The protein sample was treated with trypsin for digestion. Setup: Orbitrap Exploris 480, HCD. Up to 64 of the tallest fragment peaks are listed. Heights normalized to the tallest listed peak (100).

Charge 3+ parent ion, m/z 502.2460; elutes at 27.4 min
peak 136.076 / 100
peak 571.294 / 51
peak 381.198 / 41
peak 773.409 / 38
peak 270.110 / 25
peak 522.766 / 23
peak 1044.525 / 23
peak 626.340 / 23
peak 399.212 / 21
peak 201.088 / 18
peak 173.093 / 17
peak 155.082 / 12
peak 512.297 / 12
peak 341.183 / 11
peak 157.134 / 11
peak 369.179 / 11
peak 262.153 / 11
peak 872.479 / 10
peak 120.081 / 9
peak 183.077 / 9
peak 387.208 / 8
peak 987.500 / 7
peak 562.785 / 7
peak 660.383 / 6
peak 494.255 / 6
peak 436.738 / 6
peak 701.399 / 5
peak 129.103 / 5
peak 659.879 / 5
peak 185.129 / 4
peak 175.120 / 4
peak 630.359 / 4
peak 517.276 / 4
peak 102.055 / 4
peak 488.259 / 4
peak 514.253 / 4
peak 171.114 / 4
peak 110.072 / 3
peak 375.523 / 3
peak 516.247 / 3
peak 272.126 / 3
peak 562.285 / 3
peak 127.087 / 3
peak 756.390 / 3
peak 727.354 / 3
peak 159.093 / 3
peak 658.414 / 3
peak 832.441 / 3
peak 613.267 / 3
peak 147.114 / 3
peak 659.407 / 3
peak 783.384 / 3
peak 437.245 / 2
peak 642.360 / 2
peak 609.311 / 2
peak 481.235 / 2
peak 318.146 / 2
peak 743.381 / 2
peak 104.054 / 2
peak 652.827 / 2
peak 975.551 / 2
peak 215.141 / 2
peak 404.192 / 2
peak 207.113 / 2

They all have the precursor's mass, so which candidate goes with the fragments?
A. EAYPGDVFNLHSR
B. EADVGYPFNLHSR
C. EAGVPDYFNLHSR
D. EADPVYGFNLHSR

Answer: A, EAYPGDVFNLHSR.

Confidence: almost certain
Fragment assignments:
| m/z | ion |
|---|---|
| 102.055 | a1 |
| 110.072 | imm H |
| 120.081 | imm F |
| 127.087 | internal-PG-CO |
| 136.076 | imm Y |
| 155.082 | internal-PG |
| 173.093 | a2 |
| 175.120 | y1 |
| 183.077 | b2-H2O |
| 201.088 | b2 |
| 262.153 | y2 |
| 270.110 | internal-PGD |
| 272.126 | internal-GDV |
| 318.146 | internal-YPG |
| 369.179 | internal-PGDV |
| 381.198 | y3-H2O |
| 387.208 | y6++ |
| 399.212 | y3 |
| 436.738 | y7++ |
| 494.255 | y8++ |
| 512.297 | y4 |
| 514.253 | y9-NH3++ |
| 516.247 | internal-PGDVF |
| 522.766 | y9++ |
| 562.285 | y10-H2O++ |
| 562.785 | y10-NH3++ |
| 571.294 | y10++ |
| 609.311 | y5-NH3 |
| 626.340 | y5 |
| 652.827 | y11++ |
| 756.390 | y6-NH3 |
| 773.409 | y6 |
| 872.479 | y7 |
| 987.500 | y8 |
| 1044.525 | y9 |